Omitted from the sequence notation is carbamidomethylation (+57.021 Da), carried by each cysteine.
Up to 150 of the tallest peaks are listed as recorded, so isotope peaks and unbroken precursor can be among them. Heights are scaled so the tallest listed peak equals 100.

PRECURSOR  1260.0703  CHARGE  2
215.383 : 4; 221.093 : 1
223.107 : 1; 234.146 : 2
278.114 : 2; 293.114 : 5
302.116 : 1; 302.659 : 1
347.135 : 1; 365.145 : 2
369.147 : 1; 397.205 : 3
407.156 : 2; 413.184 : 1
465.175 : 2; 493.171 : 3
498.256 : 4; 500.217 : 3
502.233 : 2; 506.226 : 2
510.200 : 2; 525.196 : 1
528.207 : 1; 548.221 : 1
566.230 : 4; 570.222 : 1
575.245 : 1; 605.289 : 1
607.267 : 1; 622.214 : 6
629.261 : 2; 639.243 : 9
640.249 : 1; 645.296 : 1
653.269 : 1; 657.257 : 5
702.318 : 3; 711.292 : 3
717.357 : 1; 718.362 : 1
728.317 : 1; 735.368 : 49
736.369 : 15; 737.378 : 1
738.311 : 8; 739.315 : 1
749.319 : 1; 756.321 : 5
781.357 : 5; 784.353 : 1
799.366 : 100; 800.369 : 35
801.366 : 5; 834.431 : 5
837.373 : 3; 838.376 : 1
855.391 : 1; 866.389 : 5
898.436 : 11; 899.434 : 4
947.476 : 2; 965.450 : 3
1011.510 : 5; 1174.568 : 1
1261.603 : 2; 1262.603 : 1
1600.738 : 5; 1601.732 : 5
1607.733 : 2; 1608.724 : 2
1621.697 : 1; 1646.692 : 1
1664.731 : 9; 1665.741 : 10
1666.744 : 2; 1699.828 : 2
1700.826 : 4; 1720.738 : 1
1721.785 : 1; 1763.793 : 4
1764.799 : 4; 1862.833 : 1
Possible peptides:
1. SYGGYEVVGGSSDSYLVPGM[+15.9949]TYSK | almost certain
Mods: oxidation on M20
Elemental formula: C111H163N25O40S
Theoretical neutral mass: 2518.1210 Da
Precursor mass error: +2.0 ppm
Backbone bonds with an ion: 15 of 23
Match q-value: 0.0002
Measured neutral mass: 2518.126 Da
Fragment matches:
- internal YG, 221.093
- a2, 223.107
- y2, 234.146
- internal YGG, 278.114
- internal YE, 293.114
- internal PGM[+15.9949], 302.116
- b4-H2O, 347.135
- b4, 365.145
- y3, 397.205
- internal GGYE, 407.156
- y4, 498.256
- a5, 500.217
- b5-H2O, 510.200
- b5, 528.207
- internal PGM[+15.9949]TY, 566.230
- a6, 629.261
- b6-H2O, 639.243
- b6-H2O 13C, 640.249
- y5, 645.296
- b6, 657.257
- y6, 702.318
- y7-CH4SO, 735.368
- y7-CH4SO 13C, 736.369
- y7-CH4SO 13C2, 737.378
- b7-H2O, 738.311
- b7-H2O 13C, 739.315
- b7, 756.321
- y7-H2O, 781.357
- y7, 799.366
- y7 13C, 800.369
- y7 13C2, 801.366
- y8-CH4SO, 834.431
- b8-H2O, 837.373
- b8-H2O 13C, 838.376
- b8, 855.391
- y8, 898.436
- y8 13C, 899.434
- y9, 1011.510
- y10, 1174.568
- y15, 1607.733
- y15 13C, 1608.724
- b16, 1621.697
- y16, 1664.731
- y16 13C, 1665.741
- y16 13C2, 1666.744
- y17-CH4SO, 1699.828
- b17, 1720.738
- y17, 1763.793
- y17 13C, 1764.799

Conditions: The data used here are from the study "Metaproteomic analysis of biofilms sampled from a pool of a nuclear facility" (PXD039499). Recorded for this sample: organism: biofilm bacterial community (Sphingomonas, Caulobacter, Acidovorax); material: biofilm scraped from pool wall; setting: storage pool for radioactive materials in a nuclear facility. The peptides come from proteins digested with trypsin. Measurements were performed with Q Exactive HF as the instrument.